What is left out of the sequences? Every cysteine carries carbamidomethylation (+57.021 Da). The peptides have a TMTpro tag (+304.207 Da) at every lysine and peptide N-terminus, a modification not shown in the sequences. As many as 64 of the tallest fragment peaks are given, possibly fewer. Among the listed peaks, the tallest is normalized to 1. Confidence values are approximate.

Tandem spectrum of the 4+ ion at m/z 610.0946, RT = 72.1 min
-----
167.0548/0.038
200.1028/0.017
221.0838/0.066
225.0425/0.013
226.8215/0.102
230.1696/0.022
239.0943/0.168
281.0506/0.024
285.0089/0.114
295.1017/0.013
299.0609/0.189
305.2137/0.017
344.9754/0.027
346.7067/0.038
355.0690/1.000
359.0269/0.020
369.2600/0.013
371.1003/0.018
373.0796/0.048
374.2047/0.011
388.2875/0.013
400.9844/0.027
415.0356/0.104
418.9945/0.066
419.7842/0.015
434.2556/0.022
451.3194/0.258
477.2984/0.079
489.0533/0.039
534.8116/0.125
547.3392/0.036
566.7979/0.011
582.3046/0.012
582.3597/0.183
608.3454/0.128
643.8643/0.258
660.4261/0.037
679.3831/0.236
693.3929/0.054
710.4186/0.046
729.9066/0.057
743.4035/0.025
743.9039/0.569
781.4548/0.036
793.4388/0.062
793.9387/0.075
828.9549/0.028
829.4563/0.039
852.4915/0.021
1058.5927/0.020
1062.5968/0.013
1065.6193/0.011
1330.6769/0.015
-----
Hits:
- KTN[+0.9840]DFAAEVAAQMK | very strong
Mass error: -0.5 ppm
Protein: Elongation factor Ts (tsf, P61331)
Location: 293-306
Taxon: Bdellovibrio bacteriovorus
Observed mass: 2436.349 Da
Assigned peaks: y1 = 451.3194 | y2 = 582.3597 | y3 = 710.4186 | y4 = 781.4548 | y5 = 852.4915 | b1 2+ = 369.2600 | b2 2+ = 419.7842 | b3 2+ = 477.2984 | b4 2+ = 534.8116 | b5 2+ = 608.3454 | b6 2+ = 643.8643 | b7 2+ = 679.3831 | b8 2+ = 743.9039 | b9 2+ = 793.4388 | b10 2+ = 828.9549 | y3-NH3 = 693.3929 | y7-H2O = 1062.5968 | int AQ = 200.1028 | whole tag = 305.2137 | b9 2+ iso1 = 793.9387 | b10 2+ iso1 = 829.4563

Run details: Peptides were produced with trypsin as the protease. The instrument in this experiment was Orbitrap Fusion Lumos.